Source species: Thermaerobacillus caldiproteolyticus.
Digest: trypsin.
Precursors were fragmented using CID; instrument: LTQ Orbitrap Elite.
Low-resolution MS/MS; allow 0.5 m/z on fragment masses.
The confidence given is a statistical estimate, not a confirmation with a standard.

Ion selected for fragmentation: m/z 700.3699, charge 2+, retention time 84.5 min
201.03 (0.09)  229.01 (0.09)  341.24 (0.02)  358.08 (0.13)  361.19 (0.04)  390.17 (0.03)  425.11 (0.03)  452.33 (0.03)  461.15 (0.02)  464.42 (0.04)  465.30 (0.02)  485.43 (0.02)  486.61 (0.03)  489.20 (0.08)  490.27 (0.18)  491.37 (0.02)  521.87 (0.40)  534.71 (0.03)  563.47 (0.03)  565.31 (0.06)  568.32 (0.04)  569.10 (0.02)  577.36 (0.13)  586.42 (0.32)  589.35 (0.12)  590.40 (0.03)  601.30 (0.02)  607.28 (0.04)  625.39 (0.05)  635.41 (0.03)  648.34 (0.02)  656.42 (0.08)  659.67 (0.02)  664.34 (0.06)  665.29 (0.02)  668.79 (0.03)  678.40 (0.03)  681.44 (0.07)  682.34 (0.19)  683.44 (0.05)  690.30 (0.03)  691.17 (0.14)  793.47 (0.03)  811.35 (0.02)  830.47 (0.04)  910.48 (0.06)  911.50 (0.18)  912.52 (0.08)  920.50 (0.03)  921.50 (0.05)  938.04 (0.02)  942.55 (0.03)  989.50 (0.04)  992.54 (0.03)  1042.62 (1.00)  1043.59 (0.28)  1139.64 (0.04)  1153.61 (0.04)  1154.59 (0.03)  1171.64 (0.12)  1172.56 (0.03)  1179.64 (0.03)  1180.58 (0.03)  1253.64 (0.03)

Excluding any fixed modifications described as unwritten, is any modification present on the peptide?
No modifications to list.

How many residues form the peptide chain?
It has 12 residues.

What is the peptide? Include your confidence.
{"DIEPDQLVETIK": "secure"}

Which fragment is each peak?
361.19 y3, 490.27 y4, 589.35 y5, 830.47 y7, 1042.62 y9, 521.87 y9++, 1171.64 y10, 586.42 y10++, 229.01 b2, 358.08 b3, 811.35 b7, 910.48 b8, 1253.64 b11, 1153.61 y10-H2O, 577.36 y10-H2O++, 201.03 a2, 691.17 precursor-H2O++, 491.37 y4 isotope, 590.40 y5 isotope, 1043.59 y9 isotope, 1172.56 y10 isotope

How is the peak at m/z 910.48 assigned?
m/z 910.48 is identified as b8, representing the first 8 residues (DIEPDQLV), charge 1+.

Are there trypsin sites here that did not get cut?
Missed cleavages: none.